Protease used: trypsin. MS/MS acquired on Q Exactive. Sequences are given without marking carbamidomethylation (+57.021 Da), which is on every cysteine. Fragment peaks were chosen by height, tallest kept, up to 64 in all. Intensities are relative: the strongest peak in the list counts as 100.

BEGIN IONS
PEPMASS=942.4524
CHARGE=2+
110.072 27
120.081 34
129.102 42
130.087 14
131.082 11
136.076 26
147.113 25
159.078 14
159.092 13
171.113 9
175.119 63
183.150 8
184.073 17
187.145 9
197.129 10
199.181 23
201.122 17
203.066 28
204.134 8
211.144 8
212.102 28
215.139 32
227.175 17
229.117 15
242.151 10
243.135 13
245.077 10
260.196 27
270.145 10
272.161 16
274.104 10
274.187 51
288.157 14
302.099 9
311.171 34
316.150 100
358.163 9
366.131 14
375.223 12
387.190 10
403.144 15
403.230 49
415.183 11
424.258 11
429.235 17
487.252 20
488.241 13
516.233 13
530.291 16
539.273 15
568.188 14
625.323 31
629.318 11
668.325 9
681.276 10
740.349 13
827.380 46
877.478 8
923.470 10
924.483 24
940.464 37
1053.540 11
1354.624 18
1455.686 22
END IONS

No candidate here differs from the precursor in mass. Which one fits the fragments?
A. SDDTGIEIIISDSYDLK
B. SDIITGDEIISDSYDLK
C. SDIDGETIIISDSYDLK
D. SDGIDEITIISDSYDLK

The answer is B, SDIITGDEIISDSYDLK.

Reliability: very strong
Peak annotations: y1-H2O 129.102 | y1-NH3 130.087 | imm(Y) 136.076 | y1 147.113 | b2 203.066 | y2 260.196 | int. ITG 272.161 | int. TGD 274.104 | a3 288.157 | int. GDE 302.099 | b3 316.150 | int. DEI 358.163 | int. DSY 366.131 | y3 375.223 | int. ITGD 387.190 | int. TGDE 403.144 | int. GDEI 415.183 | b4 429.235 | b5 530.291 | y5 625.323 | y6 740.349 | y7 827.380 | y8 940.464 | y9 1053.540 | y12 1354.624 | y13 1455.686